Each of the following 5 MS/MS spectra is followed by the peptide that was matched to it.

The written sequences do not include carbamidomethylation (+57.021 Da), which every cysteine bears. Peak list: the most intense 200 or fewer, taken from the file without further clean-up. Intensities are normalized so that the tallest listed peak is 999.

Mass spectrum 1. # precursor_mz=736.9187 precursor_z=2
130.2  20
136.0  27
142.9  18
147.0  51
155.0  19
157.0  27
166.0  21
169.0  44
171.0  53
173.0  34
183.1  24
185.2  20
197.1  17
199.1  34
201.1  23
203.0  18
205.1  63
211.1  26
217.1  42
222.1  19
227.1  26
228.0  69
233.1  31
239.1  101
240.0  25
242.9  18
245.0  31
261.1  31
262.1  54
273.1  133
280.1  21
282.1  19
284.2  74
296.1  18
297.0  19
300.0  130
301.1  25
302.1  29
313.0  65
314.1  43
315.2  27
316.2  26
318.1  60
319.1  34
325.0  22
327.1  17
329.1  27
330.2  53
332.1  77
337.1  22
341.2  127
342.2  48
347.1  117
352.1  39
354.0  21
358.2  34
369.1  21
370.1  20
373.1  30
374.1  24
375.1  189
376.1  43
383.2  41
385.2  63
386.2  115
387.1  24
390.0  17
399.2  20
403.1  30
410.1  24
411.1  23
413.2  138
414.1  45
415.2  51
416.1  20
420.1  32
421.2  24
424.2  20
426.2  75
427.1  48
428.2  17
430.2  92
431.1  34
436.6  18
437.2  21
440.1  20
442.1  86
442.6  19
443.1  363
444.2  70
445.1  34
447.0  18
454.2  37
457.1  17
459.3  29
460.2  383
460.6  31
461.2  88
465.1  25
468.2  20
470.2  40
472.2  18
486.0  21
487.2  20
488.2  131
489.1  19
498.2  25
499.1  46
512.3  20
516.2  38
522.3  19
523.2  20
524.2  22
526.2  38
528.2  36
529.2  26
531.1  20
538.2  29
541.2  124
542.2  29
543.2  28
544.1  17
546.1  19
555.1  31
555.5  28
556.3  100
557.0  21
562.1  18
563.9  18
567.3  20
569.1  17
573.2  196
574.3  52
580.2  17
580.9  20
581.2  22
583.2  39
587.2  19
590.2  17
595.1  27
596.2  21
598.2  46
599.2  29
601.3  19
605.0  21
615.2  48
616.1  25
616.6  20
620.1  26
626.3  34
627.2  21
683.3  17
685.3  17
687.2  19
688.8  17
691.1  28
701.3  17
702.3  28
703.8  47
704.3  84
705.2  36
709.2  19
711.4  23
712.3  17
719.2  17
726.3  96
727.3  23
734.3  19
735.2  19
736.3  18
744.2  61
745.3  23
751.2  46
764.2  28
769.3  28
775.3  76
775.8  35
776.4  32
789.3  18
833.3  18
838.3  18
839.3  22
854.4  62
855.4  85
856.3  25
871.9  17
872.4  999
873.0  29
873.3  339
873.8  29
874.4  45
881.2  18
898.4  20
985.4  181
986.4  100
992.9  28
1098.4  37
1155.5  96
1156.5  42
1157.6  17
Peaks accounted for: y1 at 147.0 | y3 at 332.1 | y4 at 460.2 | y5 at 573.2 | y6 at 704.3 | y7 at 775.3 | y8 at 872.4 | y9 at 985.4 | y11 at 1155.5 | b2 at 205.1 | b3 at 318.1 | b4 at 375.1 | b5 at 488.2 | b8 at 769.3 | y4-18 at 442.1 | y4-17 at 443.1 | y5-17 at 556.3 | y8-17 at 855.4 | b3-18 at 300.0 | b5-18 at 470.2 | b6-18 at 583.2 | a4 at 347.1 | b4+i at 376.1 | y4-17+i at 444.2 | b5+i at 489.1 | y5+i at 574.3 | y6+i at 705.2 | y8-17+i at 856.3 | y9+i at 986.4 | y11+i at 1156.5
Matches:
1) FGIGLIPAMLQGQK, 99%
Mods: none
Theoretical neutral mass: 1471.8221 Da
Share of listed intensity explained: 40%
Residues whose order the peaks leave open: F1-G2, G12-Q13

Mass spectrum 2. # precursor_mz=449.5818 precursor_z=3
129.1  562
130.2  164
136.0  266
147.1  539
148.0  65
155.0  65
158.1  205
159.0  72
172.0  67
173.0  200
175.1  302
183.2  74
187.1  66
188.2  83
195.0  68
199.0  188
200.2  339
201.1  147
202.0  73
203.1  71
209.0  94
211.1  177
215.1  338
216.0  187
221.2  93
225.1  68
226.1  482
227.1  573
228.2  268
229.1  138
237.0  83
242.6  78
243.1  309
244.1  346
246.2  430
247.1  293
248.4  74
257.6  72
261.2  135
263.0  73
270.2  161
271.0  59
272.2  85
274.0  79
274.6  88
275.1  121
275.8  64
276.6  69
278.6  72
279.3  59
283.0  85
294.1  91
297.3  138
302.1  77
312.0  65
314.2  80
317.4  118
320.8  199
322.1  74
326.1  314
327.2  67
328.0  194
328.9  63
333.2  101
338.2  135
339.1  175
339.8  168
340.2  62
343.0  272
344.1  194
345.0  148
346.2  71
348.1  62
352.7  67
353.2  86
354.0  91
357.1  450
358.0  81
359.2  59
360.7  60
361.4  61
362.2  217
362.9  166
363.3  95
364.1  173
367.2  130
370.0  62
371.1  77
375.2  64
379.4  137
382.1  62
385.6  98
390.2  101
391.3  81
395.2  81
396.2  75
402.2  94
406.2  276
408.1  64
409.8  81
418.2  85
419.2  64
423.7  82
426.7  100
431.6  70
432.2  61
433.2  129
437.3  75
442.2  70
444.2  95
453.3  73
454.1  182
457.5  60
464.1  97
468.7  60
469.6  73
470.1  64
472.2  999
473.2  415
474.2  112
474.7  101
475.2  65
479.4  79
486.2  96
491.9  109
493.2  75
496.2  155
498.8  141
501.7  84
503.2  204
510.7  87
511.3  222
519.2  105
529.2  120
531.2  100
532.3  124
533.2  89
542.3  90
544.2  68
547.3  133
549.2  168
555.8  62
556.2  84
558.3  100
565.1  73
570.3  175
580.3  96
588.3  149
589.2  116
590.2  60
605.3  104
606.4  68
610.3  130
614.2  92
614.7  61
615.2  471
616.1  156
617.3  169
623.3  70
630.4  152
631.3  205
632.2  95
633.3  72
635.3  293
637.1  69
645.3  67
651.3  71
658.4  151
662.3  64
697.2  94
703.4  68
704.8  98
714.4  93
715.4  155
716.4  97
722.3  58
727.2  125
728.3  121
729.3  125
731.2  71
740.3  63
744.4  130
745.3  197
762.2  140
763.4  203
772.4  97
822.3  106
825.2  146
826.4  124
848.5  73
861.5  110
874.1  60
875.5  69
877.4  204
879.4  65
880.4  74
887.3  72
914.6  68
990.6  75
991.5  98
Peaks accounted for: y1 at 147.1 | y2 at 246.2 | y3 at 375.2 | y4 at 472.2 | y5 at 635.3 | y6 at 763.4 | y7 at 877.4 | y8 at 990.6 | b2 at 243.1 | b7 at 875.5 | y1-18 at 129.1 | b2-18 at 225.1 | b4-17 at 453.3 | a2 at 215.1 | b3 or b6^2 at 357.1 | y10^2 or y5-18 at 617.3 | immonium Y at 136.0 | y4+i at 473.2
Matches:
1) IENINKYPEVK, 99%
Mods: none
Theoretical neutral mass: 1345.7242 Da
Share of listed intensity explained: 21%
Residues whose order the peaks leave open: I1-E2

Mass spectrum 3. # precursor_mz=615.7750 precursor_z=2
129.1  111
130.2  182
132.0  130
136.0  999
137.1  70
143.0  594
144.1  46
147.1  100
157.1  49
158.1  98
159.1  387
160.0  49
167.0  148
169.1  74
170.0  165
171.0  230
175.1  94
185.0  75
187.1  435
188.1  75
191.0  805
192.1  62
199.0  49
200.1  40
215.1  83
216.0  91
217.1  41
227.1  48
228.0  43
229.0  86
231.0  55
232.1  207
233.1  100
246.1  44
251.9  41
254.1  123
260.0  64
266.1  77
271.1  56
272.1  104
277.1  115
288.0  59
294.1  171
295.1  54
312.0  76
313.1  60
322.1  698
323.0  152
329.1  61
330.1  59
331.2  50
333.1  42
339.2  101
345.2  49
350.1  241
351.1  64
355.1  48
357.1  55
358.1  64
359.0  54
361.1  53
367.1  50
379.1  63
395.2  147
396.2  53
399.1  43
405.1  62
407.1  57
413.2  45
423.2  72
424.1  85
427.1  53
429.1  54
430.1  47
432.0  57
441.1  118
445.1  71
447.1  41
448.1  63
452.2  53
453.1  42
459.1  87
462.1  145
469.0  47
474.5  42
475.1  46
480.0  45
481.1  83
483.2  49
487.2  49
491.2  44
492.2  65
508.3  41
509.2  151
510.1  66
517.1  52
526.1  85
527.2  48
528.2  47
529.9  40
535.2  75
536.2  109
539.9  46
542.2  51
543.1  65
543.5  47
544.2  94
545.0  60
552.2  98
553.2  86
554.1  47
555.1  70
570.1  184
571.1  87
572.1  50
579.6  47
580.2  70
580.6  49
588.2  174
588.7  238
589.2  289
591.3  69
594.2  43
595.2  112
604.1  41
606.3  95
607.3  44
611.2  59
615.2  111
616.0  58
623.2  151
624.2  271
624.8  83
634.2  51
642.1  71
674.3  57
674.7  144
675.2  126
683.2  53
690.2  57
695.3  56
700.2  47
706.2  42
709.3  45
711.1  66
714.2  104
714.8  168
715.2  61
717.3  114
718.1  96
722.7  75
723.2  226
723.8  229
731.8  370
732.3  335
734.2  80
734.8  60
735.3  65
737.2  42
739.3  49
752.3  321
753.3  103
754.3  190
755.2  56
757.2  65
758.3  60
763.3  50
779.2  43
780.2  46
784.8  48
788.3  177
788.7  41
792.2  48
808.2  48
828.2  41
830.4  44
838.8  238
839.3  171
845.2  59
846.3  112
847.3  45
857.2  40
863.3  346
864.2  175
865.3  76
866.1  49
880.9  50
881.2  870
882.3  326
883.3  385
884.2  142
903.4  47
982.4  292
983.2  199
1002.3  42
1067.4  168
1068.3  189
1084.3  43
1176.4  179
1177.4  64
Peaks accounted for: y1 at 147.1 | y2 at 294.1 | y3 at 395.2 | y4 at 509.2 | y5 at 623.2 | y6 at 752.3 | y7 at 881.2 | y7^2 at 441.1 | y8 at 1067.4 | b2 at 350.1 | b8 at 1084.3 | y1-18 at 129.1 | y2-17 at 277.1 | a2 at 322.1 | immonium W at 159.1 | b2+i at 351.1 | y3+i at 396.2 | y4+i at 510.1 | y6+i at 753.3 | y7+i at 882.3
Matches:
1) YWEENNTFK, 99%
Mods: none
Theoretical neutral mass: 1229.5353 Da
Share of listed intensity explained: 19%
Residues whose order the peaks leave open: none

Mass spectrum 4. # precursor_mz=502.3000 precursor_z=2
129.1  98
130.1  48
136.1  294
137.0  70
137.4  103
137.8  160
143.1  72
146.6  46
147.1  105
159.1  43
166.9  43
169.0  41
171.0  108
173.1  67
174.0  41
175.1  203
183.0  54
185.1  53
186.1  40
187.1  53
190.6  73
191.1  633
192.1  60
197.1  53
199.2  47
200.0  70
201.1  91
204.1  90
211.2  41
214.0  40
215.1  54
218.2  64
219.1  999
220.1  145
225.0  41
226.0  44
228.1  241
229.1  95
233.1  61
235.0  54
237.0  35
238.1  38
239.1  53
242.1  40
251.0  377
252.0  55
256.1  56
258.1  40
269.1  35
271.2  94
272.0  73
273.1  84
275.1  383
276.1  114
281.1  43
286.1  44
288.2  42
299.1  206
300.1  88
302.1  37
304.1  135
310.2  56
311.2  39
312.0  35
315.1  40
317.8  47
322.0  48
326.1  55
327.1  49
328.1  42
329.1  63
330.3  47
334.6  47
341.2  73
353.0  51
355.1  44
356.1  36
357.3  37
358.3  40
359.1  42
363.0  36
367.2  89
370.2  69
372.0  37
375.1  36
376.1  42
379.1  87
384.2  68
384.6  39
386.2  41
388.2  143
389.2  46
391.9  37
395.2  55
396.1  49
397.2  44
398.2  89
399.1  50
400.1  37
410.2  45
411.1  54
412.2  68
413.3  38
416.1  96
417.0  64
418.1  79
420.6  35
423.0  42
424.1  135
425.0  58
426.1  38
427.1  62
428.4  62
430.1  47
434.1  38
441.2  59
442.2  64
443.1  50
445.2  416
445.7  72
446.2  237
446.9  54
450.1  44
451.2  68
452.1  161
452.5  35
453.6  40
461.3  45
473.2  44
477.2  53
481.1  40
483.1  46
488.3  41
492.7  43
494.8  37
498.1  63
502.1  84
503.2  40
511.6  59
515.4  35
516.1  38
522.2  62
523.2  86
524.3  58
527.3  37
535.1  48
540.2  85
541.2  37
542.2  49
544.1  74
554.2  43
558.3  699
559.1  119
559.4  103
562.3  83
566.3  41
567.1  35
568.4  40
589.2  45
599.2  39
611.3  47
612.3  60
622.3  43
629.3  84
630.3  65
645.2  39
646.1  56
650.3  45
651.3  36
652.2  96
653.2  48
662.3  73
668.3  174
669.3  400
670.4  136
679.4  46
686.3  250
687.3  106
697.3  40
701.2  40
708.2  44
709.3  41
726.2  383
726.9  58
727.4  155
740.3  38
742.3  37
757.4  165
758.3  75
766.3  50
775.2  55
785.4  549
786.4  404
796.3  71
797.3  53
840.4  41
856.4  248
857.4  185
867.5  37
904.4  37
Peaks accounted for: y1 at 147.1 | y3 at 275.1 | y4 at 388.2 | y5 at 445.2 | y6 at 558.3 | y7 at 686.3 | y8 at 785.4 | y9 at 856.4 | b2 at 219.1 | b4 at 446.2 | y7-17 at 669.3 | b9-17 at 840.4 | a2 at 191.1 | y2-17 or b2-18 at 201.1 | y4+i at 389.2 | y6+i at 559.1 | y7-17+i at 670.4 | y7+i at 687.3
Matches:
1) FAVQLGIGAK, 99%
Mods: none
Theoretical neutral mass: 1002.5862 Da
Share of listed intensity explained: 31%
Residues whose order the peaks leave open: G8-A9

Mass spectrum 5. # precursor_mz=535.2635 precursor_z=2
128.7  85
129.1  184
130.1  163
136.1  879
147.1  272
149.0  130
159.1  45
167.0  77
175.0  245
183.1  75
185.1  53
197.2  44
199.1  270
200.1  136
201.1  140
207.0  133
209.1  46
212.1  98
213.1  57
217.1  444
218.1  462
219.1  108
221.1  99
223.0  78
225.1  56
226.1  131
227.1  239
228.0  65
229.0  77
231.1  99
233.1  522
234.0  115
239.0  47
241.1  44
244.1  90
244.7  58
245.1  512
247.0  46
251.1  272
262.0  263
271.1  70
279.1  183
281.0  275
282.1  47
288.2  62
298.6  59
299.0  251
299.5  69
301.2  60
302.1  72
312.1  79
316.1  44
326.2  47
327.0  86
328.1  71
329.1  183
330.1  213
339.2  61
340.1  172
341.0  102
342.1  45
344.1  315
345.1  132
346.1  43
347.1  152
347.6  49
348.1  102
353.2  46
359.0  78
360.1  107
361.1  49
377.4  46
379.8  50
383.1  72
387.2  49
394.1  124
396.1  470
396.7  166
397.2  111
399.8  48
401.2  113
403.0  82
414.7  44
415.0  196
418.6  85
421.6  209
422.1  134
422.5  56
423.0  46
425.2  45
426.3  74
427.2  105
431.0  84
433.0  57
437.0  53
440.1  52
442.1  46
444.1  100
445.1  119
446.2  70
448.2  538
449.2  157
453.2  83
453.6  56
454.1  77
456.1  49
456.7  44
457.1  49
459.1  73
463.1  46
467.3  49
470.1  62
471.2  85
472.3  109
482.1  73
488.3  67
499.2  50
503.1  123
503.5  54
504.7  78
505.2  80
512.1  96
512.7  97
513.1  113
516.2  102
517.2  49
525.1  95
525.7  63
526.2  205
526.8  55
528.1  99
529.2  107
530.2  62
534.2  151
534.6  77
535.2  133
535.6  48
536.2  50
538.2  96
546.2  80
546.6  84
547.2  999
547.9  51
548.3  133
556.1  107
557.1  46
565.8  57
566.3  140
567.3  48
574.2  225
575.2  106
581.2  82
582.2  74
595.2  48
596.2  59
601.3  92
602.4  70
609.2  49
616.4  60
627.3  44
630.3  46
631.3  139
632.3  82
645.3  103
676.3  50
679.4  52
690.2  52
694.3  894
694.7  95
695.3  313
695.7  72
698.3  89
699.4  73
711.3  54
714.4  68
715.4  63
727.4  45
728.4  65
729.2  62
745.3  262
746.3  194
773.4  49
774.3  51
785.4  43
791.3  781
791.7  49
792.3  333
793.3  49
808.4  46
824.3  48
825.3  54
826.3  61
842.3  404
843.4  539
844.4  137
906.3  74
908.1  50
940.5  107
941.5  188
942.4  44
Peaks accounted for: y1 at 147.1 | y2 at 218.1 | y3 at 347.1 | y4 at 448.2 | y5 at 547.2 | y6 at 694.3 | y7 at 791.3 | y7^2 at 396.1 | b2 at 279.1 | y1-18 at 129.1 | y2-17 at 201.1 | y3-18 at 329.1 | y6-18 at 676.3 | y7-18 at 773.4 | b4-18 at 505.2 | a2 at 251.1 | precursor-18^2 at 526.2 | y4+i at 449.2
Matches:
1) YDPFVTEAK, 99%
Mods: none
Theoretical neutral mass: 1068.5128 Da
Share of listed intensity explained: 24%
Residues whose order the peaks leave open: Y1-D2

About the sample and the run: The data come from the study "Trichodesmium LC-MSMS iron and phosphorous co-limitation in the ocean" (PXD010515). Species of origin: Trichodesmium erythraeum IMS101. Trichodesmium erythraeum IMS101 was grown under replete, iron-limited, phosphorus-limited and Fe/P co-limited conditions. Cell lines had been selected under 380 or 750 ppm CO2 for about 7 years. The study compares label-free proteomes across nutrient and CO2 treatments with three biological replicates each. The sample: strain: IMS101. Protease used: trypsin. These spectra were measured on Orbitrap Fusion. Fragment tolerance: 0.5 m/z.